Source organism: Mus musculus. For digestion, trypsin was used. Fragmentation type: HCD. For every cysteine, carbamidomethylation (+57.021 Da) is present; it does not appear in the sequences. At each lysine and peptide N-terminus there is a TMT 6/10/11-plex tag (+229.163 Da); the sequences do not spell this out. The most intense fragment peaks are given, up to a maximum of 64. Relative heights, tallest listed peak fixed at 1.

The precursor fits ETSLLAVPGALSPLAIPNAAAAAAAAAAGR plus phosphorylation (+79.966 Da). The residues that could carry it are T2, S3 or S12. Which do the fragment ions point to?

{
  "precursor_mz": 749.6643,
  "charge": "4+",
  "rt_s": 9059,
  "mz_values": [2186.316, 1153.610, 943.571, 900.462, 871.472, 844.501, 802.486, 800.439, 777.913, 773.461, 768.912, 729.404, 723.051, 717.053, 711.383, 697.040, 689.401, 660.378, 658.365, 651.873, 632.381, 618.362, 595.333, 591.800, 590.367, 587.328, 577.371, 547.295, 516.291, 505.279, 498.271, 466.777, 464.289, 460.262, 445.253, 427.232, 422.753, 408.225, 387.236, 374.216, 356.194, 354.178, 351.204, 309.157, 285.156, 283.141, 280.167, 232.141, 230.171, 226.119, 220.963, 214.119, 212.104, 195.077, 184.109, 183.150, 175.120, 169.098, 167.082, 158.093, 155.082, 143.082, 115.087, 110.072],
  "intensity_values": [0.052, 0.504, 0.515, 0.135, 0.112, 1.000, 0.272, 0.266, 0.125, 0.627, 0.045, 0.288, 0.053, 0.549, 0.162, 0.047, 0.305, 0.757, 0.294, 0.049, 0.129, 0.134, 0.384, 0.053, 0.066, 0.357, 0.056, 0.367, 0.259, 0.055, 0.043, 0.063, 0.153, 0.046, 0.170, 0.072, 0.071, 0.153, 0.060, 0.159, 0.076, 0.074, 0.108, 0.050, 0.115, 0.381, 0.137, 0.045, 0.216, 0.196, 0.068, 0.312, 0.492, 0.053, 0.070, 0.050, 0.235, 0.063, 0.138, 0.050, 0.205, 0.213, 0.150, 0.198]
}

The answer is S12, corresponding to ETSLLAVPGALS[+79.9663]PLAIPNAAAAAAAAAAGR. The observation of b4 at 660.378, b5 at 773.461 and b6 at 844.501 is consistent with S12 and inconsistent with S3. The fragment evidence, b4 at 660.378, b5 at 773.461 and b6 at 844.501, agrees with S12 but not with T2.

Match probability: 99%
Fragment matches:
115.087	internal AA-CO
143.082	internal AA
155.082	internal PG
158.093	y1-NH3
175.120	y1
184.109	internal PN-CO
212.104	internal PN
214.119	internal AAA
226.119	internal PGA
230.171	whole tag
232.141	y2
283.141	internal PNA
285.156	internal AAAA
354.178	internal PNAA
374.216	y4
445.253	y5
460.262	b2
516.291	y6
547.295	b3
587.328	y7
632.381	a4
658.365	y8
660.378	b4
729.404	y9
773.461	b5
800.439	y10
844.501	b6
871.472	y11
943.571	b7
1153.610	y14